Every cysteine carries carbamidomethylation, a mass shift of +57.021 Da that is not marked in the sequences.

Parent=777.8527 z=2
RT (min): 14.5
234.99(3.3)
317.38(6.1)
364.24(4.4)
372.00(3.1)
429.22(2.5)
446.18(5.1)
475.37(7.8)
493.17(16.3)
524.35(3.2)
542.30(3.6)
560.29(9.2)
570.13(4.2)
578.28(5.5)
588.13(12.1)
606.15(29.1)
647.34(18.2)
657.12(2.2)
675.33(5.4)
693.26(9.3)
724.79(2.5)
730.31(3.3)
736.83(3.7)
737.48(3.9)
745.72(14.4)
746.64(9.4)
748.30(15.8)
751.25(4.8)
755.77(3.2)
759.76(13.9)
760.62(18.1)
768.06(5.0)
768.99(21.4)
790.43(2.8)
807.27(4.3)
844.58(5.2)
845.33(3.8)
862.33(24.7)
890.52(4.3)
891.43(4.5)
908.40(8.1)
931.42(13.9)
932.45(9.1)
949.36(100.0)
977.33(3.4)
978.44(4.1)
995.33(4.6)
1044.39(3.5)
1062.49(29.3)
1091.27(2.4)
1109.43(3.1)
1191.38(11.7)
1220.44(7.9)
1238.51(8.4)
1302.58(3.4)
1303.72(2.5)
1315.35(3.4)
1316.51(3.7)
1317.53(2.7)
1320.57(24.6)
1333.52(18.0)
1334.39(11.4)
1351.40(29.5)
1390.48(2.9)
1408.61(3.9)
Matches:
1) SM(+15.99)EEISNTSNEIGK - 0.99
PTMs: oxidation on M2
Chemical formula: C61H103N17O28S
Matched intensity: 78%
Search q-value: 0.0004
From protein: Methyl-accepting chemotaxis protein I (tsr, A0A136WDW7)
Location: 412-425
Protein's organism: Anaerotignum neopropionicum
Observed mass: 1553.691 Da
Specificity: one end was not made by the enzyme
Stretches of unproven order: S1-M2
Fragment assignments:
949.36 → y9
1351.40 → b12
1062.49 → y10
606.15 → b5
862.33 → y8
1320.57 → y12
768.99 → precursor-H2O++
647.34 → y6
1333.52 → b12-H2O
493.17 → b4
748.30 → y7
931.42 → y9-H2O
588.13 → b5-H2O
1334.39 → b12-H2O isotope
693.26 → b6
560.29 → y5
932.45 → y9-H2O isotope
1238.51 → b11
908.40 → b8
1220.44 → b11-H2O
475.37 → y9++
578.28 → a5
675.33 → b6-H2O
446.18 → y4
995.33 → b9
891.43 → b8-NH3
807.27 → b7
978.44 → b9-NH3
1408.61 → b13
845.33 → y8-NH3
542.30 → y5-H2O
1044.39 → y10-H2O
1302.58 → y12-H2O
977.33 → b9-H2O
730.31 → y7-H2O
234.99 → b2
1109.43 → b10
1390.48 → b13-H2O
1303.72 → y12-H2O isotope
429.22 → y4-NH3

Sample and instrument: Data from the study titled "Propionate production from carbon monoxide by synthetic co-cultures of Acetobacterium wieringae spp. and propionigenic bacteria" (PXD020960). The study's record names Acetobacterium wieringae and Anaerotignum neopropionicum DSM 3847. Experimental condition: strain: Acetobacterium wieringae strain JM + Anaerotignum neopropionicum DSM 3847; material: cell pellet; treatment: carbon monoxide with 20 mM acetate; medium: basal medium with 1 mM formate, 0.1 g/L yeast extract, 20 mM acetate, CO/N2/CO2 (50:30:20) headspace; time: day 4; extract: SDS lysate, in-gel trypsin digest; fraction: gel slice 2. Proteins were cut into peptides with trypsin. The spectra come from LTQ Orbitrap, and fragmentation was by CID. MS2 resolution: low (0.5 m/z tolerance).